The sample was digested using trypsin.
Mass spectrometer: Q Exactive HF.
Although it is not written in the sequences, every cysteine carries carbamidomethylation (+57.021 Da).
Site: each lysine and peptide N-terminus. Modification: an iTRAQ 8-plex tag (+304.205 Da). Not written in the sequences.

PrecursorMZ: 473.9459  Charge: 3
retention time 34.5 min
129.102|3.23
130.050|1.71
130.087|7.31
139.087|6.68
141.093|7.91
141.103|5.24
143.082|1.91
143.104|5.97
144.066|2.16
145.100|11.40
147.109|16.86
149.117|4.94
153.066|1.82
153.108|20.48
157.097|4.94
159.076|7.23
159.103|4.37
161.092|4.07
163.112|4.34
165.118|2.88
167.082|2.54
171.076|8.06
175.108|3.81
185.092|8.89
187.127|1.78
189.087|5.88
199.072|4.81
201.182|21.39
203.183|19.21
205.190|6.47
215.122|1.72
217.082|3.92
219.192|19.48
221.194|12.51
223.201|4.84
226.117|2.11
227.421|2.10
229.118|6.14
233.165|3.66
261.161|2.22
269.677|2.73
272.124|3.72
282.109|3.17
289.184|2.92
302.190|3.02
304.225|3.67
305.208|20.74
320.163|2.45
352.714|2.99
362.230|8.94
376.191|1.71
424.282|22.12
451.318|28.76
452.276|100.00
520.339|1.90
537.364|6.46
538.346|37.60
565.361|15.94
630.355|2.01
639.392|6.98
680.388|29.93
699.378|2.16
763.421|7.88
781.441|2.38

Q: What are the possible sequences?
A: FIDTTSK (0.99)

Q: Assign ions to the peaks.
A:
451.318 → y1
538.346 → y2
269.677 → y2++
639.392 → y3
452.276 → b1
565.361 → b2
680.388 → b3
781.441 → b4
520.339 → y2-H2O
261.161 → y2-NH3++
763.421 → b4-H2O
424.282 → a1
537.364 → a2
161.092 → int. TS-CO
171.076 → int. TS-H2O
189.087 → int. TS
217.082 → int. DT
229.118 → int. ID
305.208 → cleaved tag

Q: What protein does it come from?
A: Ribosomal protein L3 like (RPL3L, A0A452FDN8), residues 368 to 374; it is shared, with other genes numbering 6.

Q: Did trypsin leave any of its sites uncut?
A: No, none.